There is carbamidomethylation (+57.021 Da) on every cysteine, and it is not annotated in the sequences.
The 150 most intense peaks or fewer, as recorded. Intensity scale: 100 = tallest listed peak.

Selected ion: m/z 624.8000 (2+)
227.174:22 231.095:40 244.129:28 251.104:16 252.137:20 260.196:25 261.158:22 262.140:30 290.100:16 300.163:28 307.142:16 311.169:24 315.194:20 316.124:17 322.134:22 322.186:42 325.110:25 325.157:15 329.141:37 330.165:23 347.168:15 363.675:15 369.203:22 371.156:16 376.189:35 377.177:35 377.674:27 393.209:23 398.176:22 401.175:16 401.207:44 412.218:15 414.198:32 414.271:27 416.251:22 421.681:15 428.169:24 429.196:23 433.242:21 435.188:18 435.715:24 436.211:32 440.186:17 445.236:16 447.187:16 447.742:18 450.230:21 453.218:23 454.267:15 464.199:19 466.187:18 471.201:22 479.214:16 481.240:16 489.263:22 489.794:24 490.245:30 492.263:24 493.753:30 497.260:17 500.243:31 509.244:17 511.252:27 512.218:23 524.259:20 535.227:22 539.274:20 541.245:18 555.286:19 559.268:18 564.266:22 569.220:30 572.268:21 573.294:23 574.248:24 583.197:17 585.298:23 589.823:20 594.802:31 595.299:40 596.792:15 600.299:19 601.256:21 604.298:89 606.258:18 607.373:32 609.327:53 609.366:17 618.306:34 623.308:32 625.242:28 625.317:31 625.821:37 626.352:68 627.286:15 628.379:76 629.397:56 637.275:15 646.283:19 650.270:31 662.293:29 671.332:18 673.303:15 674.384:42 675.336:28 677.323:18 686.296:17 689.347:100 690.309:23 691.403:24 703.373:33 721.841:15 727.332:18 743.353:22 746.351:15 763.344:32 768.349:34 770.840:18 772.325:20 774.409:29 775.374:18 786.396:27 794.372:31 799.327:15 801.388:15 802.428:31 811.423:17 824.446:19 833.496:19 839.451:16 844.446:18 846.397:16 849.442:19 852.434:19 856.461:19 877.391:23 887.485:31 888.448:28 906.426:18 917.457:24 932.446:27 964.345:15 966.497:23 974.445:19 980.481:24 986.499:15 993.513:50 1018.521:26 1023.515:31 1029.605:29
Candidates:
- TETDIAEINDK (confidence 99%)
PTMs: none
Chemical formula: C51H85N13O23
Mass error: -2.1 ppm
Intensity explained: 12%
Backbone bonds with an ion: 8 of 10
Precursor neutral mass: 1247.585 Da
Peptide ends: one end was not made by the enzyme
Peak assignments:
y2 262.14
y3 376.19
y4 489.26
y5 618.31
y6 689.35
y7 802.43
y8 917.46
y9 1018.52
b2 231.10
y2-18 244.13
y5-18 600.30
y6-18 671.33
y7-17^2+ 393.21
y8-18^2+ 450.23

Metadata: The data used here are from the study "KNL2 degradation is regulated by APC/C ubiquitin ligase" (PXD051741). The origin of the sample is Arabidopsis thaliana. Experimental condition: extract: IgG bead affinity purification, in-gel tryptic digest. Digest: trypsin. Acquisition was done on maXis.